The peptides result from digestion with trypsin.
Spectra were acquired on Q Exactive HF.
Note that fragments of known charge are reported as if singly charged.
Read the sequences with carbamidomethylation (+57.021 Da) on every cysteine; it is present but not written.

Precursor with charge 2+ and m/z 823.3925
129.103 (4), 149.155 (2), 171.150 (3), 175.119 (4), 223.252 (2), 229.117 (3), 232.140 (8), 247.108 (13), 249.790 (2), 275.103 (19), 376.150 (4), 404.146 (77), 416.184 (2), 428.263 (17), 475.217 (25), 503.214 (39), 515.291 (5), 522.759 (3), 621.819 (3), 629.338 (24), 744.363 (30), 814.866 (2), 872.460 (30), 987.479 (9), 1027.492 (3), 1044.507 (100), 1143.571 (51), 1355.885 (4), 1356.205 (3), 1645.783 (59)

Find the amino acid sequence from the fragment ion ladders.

Precursor: m/z 823.3925; charge: 2+; neutral mass: 1644.770 Da.

The y series is read from the C-terminus and starts from water plus a proton (19.018):
y1 175.119: +156.101 = R
y2 232.140: +57.021 = G
y4 428.263: +196.123 = a mass that would fit P + V
y5 515.291: +87.028 = S
y6 629.338: +114.047 = N
y7 744.363: +115.025 = D
y8 872.460: +128.097 = K
y9 987.479: +115.019 = D
y10 1044.507: +57.028 = G
y11 1143.571: +99.064 = V
What remains between the final y ion and the whole peptide (MH+)? 502.21 = a gap of unknown composition

b series, read from the N-terminus, starting from a proton (1.007):
b ion 275.103: +274.096 = a gap of unknown composition
b ion 404.146: +129.043 = E
b ion 503.214: +99.068 = V

Together the steps give [274.096 Da]EVVGDKDNS[196.123 Da]GR, with each open stretch written as its mass.

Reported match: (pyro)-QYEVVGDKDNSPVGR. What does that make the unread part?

- (pyro)-QY: calculated 274.095, observed 274.096
- PV: calculated 196.121, observed 196.123
Its calculated mass is 1644.774 Da, and the precursor gives 1644.770.

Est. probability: 99%
Labelled peaks:
1044.507	y(10)
404.146	b(3)
1645.783	parent
1143.571	y(11)
503.214	b(4)
872.460	y(8)
744.363	y(7)
475.217	a(4)
629.338	y(6)
275.103	b(2)
428.263	y(4)
247.108	a(2)
987.479	y(9)
232.140	y(2)
515.291	y(5)
175.119	y(1)
376.150	a(3)
229.117	EV internal
1027.492	y(10)-NH3
522.759	y(10)(2+)
621.819	y(12)(2+)